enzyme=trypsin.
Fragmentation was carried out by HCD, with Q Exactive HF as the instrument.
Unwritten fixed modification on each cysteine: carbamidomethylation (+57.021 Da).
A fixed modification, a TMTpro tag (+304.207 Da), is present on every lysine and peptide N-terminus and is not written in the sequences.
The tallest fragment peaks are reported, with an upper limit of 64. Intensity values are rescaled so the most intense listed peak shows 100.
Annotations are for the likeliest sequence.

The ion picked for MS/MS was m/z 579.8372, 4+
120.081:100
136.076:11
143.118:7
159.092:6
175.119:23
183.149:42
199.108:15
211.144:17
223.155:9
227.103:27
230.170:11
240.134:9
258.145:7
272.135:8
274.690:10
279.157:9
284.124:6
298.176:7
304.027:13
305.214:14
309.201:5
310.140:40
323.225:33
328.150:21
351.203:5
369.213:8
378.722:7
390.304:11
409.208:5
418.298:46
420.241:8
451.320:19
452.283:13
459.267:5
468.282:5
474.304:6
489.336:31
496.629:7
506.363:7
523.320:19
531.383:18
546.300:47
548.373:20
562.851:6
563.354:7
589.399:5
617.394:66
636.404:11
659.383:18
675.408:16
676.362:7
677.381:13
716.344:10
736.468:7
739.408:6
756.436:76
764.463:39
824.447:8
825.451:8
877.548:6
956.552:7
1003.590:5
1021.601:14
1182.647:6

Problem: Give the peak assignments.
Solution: 175.119 [y1]; 459.267 [y4]; 546.300 [y5]; 659.383 [y6]; 756.436 [y7]; 378.722 [y7(2+)]; 956.552 [y9]; 1182.647 [y11]; 418.298 [b1]; 489.336 [b2]; 617.394 [b3]; 764.463 [b4]; 877.548 [b5]; 1021.601 [b7]; 272.135 [y2-NH3]; 739.408 [y7-NH3]; 1003.590 [b7-H2O]; 390.304 [a1]; 589.399 [a3]; 736.468 [a4]; 183.149 [int. IP-CO]; 199.108 [int. PE-CO]; 211.144 [int. IP]; 227.103 [int. PE]; 240.134 [int. LSG-H2O]; 258.145 [int. LSG]; 298.176 [int. TVP]; 310.140 [int. PET-H2O]; 328.150 [int. PET]; 369.213 [int. PLSA]; 468.282 [int. PLSAV]; 120.081 [imm. F]; 305.214 [intact tag]

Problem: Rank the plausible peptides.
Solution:
* IAQFLSGIPETVPLSAVNR (near certain, 99%)

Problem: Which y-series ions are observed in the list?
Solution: y1, y4, y5, y6, y7, y9 and y11.

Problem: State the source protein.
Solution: 3-ketoacyl-CoA thiolase A, peroxisomal (Acaa1a, P21775), residues 113 to 131 (other genes whose proteins hold it: 2).

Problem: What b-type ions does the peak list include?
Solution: b1, b2, b3, b4, b5 and b7.

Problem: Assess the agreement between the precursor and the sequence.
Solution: The m/z should be 579.8366 in theory, so the error is +1.0 ppm.